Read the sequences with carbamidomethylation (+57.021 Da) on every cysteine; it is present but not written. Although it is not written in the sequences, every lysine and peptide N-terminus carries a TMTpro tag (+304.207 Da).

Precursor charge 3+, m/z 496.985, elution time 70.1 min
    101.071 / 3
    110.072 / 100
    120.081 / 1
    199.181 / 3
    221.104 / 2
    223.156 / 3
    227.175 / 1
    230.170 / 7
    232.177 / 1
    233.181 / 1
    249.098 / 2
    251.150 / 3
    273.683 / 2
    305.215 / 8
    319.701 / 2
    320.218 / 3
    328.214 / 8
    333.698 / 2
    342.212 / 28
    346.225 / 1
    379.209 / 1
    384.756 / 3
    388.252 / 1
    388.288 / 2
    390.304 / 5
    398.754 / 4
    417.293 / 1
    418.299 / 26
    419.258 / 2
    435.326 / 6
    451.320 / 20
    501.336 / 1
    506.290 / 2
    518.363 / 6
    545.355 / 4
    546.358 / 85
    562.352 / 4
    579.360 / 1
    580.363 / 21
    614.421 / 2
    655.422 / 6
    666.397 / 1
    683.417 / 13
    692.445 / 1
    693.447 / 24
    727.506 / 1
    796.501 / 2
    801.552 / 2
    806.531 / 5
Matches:
- LQHLLEK, almost certain, 99%
Modified residues: only the fixed ones
Calculated monoisotopic mass: 1487.9321 Da
Organism: Homo sapiens
Fragment assignments: 101.071 Q immonium | 110.072 H immonium | 199.181 internal LL-CO | 223.156 internal HL-CO | 227.175 internal LL | 251.150 internal HL | 305.215 tag ion | 333.698 b3-NH3++ | 342.212 b3++ | 379.209 internal QHL | 390.304 a1 | 398.754 b4++ | 418.299 b1 | 451.320 y1 | 518.363 a2 | 546.358 b2 | 562.352 y2-H2O | 580.363 y2 | 655.422 a3 | 683.417 b3 | 693.447 y3 | 796.501 b4 | 806.531 y4

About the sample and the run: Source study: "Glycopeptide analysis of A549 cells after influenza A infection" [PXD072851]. Sample details: organism: Homo sapiens; influenza A virus; strain: A549; material: cells; fraction: F14. Digested with trypsin. The technique used to fragment the peptides was HCD.